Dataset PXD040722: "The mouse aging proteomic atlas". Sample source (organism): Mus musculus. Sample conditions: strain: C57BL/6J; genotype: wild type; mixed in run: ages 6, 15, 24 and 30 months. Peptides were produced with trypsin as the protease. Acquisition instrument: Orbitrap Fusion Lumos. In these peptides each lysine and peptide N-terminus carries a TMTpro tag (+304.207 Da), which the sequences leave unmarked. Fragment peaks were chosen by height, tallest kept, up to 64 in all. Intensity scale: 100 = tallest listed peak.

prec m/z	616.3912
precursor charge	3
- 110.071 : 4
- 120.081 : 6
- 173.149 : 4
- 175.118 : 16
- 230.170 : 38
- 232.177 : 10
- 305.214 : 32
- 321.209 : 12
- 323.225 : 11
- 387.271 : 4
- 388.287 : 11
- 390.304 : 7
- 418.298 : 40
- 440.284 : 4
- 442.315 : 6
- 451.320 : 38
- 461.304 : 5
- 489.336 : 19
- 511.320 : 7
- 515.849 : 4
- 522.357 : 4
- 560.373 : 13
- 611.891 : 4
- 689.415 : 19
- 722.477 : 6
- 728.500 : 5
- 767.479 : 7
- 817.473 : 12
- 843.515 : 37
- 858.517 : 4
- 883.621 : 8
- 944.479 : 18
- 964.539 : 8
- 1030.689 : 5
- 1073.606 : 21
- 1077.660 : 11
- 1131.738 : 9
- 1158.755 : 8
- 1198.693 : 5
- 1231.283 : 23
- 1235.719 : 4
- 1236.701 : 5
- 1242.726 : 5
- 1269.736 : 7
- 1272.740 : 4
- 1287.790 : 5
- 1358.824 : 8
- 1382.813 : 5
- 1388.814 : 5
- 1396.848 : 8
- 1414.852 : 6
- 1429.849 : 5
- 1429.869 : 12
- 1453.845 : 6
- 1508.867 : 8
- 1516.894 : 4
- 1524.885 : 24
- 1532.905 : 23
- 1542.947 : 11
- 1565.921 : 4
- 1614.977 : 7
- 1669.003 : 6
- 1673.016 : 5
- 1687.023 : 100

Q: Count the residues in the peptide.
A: Its length is 8 residues.

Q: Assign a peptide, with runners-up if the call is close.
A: LAAEQFKK (confident)

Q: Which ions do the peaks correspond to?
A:
ion	m/z
F immonium	120.081
tag ion	305.214
a_1	390.304
b_1	418.298
y_2^2	442.315
y_1	451.320
b_2	489.336
y_3^2	515.849
b_3	560.373
b_4	689.415
b_5	817.473
y_2	883.621
b_6	964.539
y_3	1030.689
y_4	1158.755
y_5	1287.790
y_6	1358.824
b_7	1396.848
y_7	1429.869

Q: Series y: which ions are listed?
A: y1, y2, y3, y4, y5, y6 and y7.